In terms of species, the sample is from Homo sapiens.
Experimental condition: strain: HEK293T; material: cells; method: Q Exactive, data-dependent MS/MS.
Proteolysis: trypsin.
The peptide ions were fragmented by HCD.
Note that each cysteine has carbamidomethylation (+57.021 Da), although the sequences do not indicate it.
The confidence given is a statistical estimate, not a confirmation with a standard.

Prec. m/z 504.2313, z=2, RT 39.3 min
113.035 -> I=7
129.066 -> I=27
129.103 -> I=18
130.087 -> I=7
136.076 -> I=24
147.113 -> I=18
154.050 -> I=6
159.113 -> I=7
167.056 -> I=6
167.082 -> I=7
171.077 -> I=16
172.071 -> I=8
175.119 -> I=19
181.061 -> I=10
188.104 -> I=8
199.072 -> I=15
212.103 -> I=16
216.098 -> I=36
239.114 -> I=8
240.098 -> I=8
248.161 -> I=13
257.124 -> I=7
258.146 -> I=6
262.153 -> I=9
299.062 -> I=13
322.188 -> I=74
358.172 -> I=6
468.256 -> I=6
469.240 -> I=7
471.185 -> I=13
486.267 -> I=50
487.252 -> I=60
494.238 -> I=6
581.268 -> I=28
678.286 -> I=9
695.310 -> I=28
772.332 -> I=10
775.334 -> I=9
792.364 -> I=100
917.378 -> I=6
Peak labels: 175.119 (y1), 188.104 (a2), 199.072 (b2-NH3), 212.103 (NP internal), 216.098 (b2), 322.188 (y2), 471.185 (PNSGD internal), 494.238 (y4), 581.268 (y5), 678.286 (y6-NH3), 695.310 (y6), 775.334 (y7-NH3), 792.364 (y7)
Best match: TNPNSGDFR
Confidence in the match: secure
Precursor mass error: +1.2 ppm; Explained intensity: 49%; Protein match: E3 ubiquitin-protein ligase RLIM (RLIM, Q9NVW2); Measured neutral mass: 1006.448 Da; Stretches of unproven order: T1-N2, G6-D7